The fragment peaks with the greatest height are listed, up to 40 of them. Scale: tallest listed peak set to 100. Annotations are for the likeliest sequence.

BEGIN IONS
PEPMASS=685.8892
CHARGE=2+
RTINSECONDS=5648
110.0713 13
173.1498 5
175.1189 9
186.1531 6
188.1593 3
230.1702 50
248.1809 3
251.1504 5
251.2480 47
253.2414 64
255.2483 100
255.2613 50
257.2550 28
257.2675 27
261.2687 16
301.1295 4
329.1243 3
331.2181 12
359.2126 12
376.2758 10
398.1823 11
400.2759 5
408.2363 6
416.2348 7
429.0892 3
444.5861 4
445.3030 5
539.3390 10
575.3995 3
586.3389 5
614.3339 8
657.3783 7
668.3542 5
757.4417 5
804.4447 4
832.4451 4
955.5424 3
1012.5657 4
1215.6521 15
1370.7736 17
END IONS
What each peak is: 376.28 -> y1; 539.34 -> y2; 757.44 -> y4; 955.54 -> y6; 1012.57 -> y7; 359.21 -> b1; 416.23 -> b2; 614.33 -> b4; 832.45 -> b6; 331.22 -> a1; 586.34 -> a4; 804.44 -> a6; 1370.77 -> precursor; 230.17 -> tag ion
Best candidate: (+229.16)-EGPTAFYK(+229.16), 90%
Mods: a TMT 6/10/11-plex tag on the N-terminus and a TMT 6/10/11-plex tag on K8
Share of listed intensity explained: 25%
Taxon: Cyprinodon variegatus
Precursor neutral mass: 1369.764 Da

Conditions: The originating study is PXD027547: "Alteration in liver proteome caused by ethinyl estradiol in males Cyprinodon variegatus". The sample was taken from Cyprinodon variegatus. Sample conditions: run type: fraction series; material: liver; sex: male; TMT mix: 5 ethinyl estradiol 100 ng/L pools and 5 solvent control (DMSO) pools; time: 7 days exposure. The digest was prepared with trypsin. Which instrument? LTQ Orbitrap Elite.